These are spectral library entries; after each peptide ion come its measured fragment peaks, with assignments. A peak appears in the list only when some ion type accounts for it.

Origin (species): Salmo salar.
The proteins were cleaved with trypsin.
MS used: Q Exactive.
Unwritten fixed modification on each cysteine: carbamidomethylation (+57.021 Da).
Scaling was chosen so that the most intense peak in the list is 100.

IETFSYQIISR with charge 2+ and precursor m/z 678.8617
175.119: 15 "y1"
215.139: 60 "a2"
243.134: 57 "b2"
262.151: 18 "y2"
326.171: 16 "b3-H2O"
344.181: 12 "b3"
375.235: 22 "y3"
379.161: 8 "internal SYQ"
488.319: 19 "y4"
492.244: 6 "internal SYQI"
526.231: 3 "internal FSYQ"
599.352: 6 "y5-NH3"
616.378: 31 "y5"
779.440: 41 "y6"
848.464: 5 "y7-H2O"
866.472: 100 "y7"
965.468: 14 "b8-NH3"
995.527: 4 "y8-H2O"
1013.541: 51 "y8"
1078.546: 5 "b9-NH3"
1096.575: 6 "y9-H2O"
1097.580: 6 "y9-H2O iso1"
1114.588: 92 "y9"
1243.631: 18 "y10"
Probability correct: 99%

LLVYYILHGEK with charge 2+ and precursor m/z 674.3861
199.180: 92 "a2"
227.175: 100 "b2"
299.138: 11 "internal YY-CO"
324.130: 8 "internal HGE"
326.244: 13 "b3"
327.134: 15 "internal YY"
333.176: 27 "y3"
364.234: 7 "internal ILH"
426.201: 16 "internal VYY"
437.214: 6 "internal LHGE"
440.216: 12 "internal YYI"
452.226: 10 "y4-H2O"
470.235: 54 "y4"
511.768: 5 "y8++"
527.295: 6 "internal YILH"
539.285: 9 "internal LVYY"
553.300: 4 "internal YYIL"
583.319: 33 "y5"
652.372: 5 "b5"
696.404: 30 "y6"
859.466: 53 "y7"
1004.523: 4 "y8-H2O"
1005.523: 4 "y8-H2O iso1"
1022.528: 53 "y8"
1121.601: 30 "y9"
Probability correct: 99%

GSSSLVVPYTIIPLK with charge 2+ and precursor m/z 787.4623
261.122: 16 "internal PY"
301.114: 16 "b4-H2O"
344.159: 33 "internal PYT-H2O"
357.249: 100 "y3"
362.169: 42 "internal PYT"
414.196: 25 "b5-H2O"
470.333: 28 "y4"
475.254: 58 "internal PYTI"
513.265: 25 "b6-H2O"
588.338: 39 "internal PYTII"
684.460: 8 "y6"
847.530: 2 "y7"
944.579: 80 "y8"
1043.648: 45 "y9"
1142.718: 25 "y10"
Probability correct: 99%

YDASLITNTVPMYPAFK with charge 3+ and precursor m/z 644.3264
169.097: 18 "internal PA"
201.105: 19 "internal PM-CO"
229.100: 20 "internal PM"
251.102: 16 "a2"
276.170: 9 "y2-H2O"
279.097: 33 "b2"
294.181: 29 "y2"
316.165: 18 "internal PAF"
332.160: 7 "internal YPA"
350.134: 11 "b3"
365.216: 13 "y3"
387.186: 10 "internal DASL"
392.163: 16 "internal PMY"
412.218: 7 "internal NTVP"
427.216: 18 "y7++"
444.260: 7 "y4-H2O"
462.270: 99 "y4"
489.215: 7 "internal PMYP"
532.240: 17 "b5-H2O"
550.250: 18 "b5"
560.255: 9 "internal PMYPA"
625.333: 31 "y5"
663.335: 10 "b6"
707.317: 13 "internal PMYPAF"
756.374: 14 "y6"
853.426: 100 "y7"
961.458: 3 "b9-H2O"
Probability correct: 99%